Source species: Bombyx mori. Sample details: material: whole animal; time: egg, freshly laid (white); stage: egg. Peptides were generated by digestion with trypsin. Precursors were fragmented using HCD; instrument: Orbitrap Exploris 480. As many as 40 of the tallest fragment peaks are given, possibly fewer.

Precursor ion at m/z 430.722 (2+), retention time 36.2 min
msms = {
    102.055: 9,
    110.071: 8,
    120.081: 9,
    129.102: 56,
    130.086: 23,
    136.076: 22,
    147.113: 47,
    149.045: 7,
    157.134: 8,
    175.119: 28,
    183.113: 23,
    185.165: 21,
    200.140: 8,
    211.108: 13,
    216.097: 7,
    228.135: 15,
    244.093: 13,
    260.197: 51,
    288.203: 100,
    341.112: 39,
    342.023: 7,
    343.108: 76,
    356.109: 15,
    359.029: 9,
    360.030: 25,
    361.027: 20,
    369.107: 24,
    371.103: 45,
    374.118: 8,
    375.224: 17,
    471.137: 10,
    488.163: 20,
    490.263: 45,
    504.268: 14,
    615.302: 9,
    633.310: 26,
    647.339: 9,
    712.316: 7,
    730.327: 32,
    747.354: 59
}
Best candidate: LNEEDLK
Chance of being right: 99%
Also possible: nothing close
Formula: C36H61N9O15; Theoretical neutral mass: 859.4287 Da; Explained intensity: 43%; Bonds covered: 6 of 6; Observed mass: 859.429 Da
Fragment matches: 102.055 -> imm. E; 129.102 -> y1-H2O; 130.086 -> y1-NH3; 147.113 -> y1; 200.140 -> a2; 211.108 -> b2-NH3; 228.135 -> b2; 260.197 -> y2; 356.109 -> EED-H2O internal; 374.118 -> EED internal; 375.224 -> y3; 488.163 -> NEED internal; 504.268 -> y4; 615.302 -> y5-H2O; 633.310 -> y5; 730.327 -> y6-NH3; 747.354 -> y6